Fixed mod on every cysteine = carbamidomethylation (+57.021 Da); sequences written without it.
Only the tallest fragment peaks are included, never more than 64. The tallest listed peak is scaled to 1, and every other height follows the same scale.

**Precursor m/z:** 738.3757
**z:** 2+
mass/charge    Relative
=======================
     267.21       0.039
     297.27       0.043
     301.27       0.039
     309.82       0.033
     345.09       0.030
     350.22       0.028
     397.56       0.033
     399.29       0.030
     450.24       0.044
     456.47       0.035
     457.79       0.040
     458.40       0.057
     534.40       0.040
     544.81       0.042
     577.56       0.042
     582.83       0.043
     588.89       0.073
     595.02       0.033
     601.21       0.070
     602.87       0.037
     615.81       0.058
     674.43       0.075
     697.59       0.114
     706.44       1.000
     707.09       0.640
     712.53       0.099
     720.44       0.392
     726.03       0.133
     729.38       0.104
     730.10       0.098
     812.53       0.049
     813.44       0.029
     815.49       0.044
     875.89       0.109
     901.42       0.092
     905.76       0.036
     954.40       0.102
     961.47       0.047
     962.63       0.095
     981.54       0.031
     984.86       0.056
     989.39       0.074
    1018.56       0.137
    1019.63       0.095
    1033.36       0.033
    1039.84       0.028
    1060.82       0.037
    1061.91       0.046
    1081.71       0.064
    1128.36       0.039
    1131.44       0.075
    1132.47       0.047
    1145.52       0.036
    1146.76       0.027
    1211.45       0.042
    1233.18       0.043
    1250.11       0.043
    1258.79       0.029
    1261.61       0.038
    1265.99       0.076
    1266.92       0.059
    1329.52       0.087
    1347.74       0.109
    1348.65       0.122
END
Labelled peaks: 345.09 b3 | 458.40 b4 | 601.21 b5 | 674.43 y11²⁺ | 712.53 y6 | 729.38 parent-H2O²⁺ | 981.54 b8-NH3 | 1018.56 y8 | 1019.63 y8 isotope | 1145.52 b9 | 1258.79 b10 | 1329.52 b11 | 1347.74 y11
Best candidate: KSEIE[Methyl]YYAM[Oxidation]LAK
Conf.: 0.90
Molecular formula: C67H106N14O21S
Monoisotopic mass: 1474.7378 Da
Matched intensity: 17%
Cleavages seen: 8 of 11
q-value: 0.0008
From protein: Large ribosomal subunit protein eL30 (RPL30, P62888)
Organism: Homo sapiens
Observed mass: 1474.737 Da

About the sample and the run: The sample was sourced from Homo sapiens. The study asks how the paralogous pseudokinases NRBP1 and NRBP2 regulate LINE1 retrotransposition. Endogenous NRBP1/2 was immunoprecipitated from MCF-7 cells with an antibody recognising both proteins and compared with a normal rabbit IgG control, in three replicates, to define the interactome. Sample conditions: strain: MCF-7; material: cells; extract: immunoprecipitate, in-gel trypsin digest. Proteolysis was carried out with trypsin. MS2 resolution: low (0.5 m/z tolerance).